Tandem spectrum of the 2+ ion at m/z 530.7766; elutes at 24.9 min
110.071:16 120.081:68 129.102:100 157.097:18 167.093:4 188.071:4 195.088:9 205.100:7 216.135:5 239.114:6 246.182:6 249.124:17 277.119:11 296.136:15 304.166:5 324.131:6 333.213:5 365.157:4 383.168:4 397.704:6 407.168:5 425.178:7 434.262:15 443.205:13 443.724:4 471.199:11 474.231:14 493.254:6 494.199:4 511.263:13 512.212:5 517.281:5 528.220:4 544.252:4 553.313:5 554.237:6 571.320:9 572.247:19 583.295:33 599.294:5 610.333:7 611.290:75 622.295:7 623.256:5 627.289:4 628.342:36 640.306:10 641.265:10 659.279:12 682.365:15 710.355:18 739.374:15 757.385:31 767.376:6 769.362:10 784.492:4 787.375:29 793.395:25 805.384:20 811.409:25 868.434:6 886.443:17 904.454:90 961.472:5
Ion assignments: 110.071 = imm H, 120.081 = imm F, 129.102 = a(2), 157.097 = b(2), 167.093 = GH-CO internal, 195.088 = GH internal, 216.135 = SK internal, 239.114 = HT internal, 246.182 = y(2), 249.124 = FE-CO internal, 277.119 = FE internal, 296.136 = GHT internal, 304.166 = b(3), 324.131 = EGH internal, 333.213 = y(3), 383.168 = GHTS internal, 425.178 = EGHT internal, 434.262 = y(4), 443.724 = y(8)-H2O++, 471.199 = FEGH internal, 553.313 = y(5)-H2O, 571.320 = y(5), 599.294 = a(6), 610.333 = y(6)-H2O, 627.289 = b(6), 628.342 = y(6), 739.374 = y(7)-H2O, 757.385 = y(7), 886.443 = y(8)-H2O, 904.454 = y(8)
Leading candidate: GVFEGHTSKV
How sure: 99%
Modifications: none | Molecular formula: C47H73N13O15 | Monoisotopic mass: 1059.5349 Da | Bond coverage: 7 of 9 | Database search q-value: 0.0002 | Protein match: Zinc finger protein 106 (ZNF106, Q9H2Y7) | Residues: 1565-1574 | Species: Homo sapiens | Order not shown by the fragments: G1-V2, K9-V10

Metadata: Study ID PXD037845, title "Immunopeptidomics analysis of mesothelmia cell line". Biological source: Homo sapiens. There was no protease digestion in this experiment. Acquisition instrument: Orbitrap Fusion.